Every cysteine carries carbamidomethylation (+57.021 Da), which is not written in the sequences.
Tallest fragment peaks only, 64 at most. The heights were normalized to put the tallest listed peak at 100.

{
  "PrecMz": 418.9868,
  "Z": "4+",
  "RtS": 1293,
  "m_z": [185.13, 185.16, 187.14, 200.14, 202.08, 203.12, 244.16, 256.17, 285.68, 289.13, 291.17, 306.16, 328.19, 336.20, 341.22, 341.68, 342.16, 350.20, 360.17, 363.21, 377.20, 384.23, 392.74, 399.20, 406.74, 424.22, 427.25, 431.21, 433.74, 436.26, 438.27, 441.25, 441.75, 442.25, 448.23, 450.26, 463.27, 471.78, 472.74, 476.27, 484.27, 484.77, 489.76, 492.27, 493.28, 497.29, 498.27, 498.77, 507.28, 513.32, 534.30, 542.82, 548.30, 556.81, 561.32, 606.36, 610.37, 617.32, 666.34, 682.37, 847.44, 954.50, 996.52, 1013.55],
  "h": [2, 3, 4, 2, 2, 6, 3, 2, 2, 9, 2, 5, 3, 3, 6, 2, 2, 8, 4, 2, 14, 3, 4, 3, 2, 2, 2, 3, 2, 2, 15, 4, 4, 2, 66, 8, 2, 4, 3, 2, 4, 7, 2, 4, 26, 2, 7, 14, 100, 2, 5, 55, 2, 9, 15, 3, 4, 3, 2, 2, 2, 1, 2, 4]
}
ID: RKREELSNVLAAMR
Confidence: 99%
Modifications: none
Monoisotopic mass: 1671.9203 Da
Precursor error: -1.3 ppm
Intensity explained: 59%
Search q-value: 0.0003
Taxon: Homo sapiens
Measured neutral mass: 1671.918 Da
Assigned peaks: 185.13 = internal LA | 202.08 = internal SN | 256.17 = internal LAA | 285.68 = b4++ | 289.13 = y2-NH3 | 306.16 = y2 | 341.68 = b5-NH3++ | 350.20 = b5++ | 360.17 = y3-NH3 | 377.20 = y3 | 406.74 = b6++ | 431.21 = y4-NH3 | 441.25 = b7-H2O++ | 441.75 = b7-H2O++ M+1 | 448.23 = y4 | 450.26 = b7++ | 498.27 = b8-H2O++ | 498.77 = b8-NH3++ | 507.28 = b8++ | 548.30 = b9-NH3++ | 556.81 = b9++ | 561.32 = y5 | 682.37 = b5-NH3 | 996.52 = b8-NH3 | 1013.55 = b8

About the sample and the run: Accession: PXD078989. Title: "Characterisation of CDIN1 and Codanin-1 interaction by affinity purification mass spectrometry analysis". organism=Homo sapiens. FLAG-M2 magnetic bead immunoprecipitation; on-bead urea denaturation, TCEP reduction, chloroacetamide alkylation, LysC/trypsin digestion, C18 stage tip cleanup (SP3 for detergent-containing samples); LC-MS/MS on Q Exactive. Sample conditions: strain: HUDEP-2. The digesting enzyme was trypsin. Data were collected with HCD fragmentation on Q Exactive.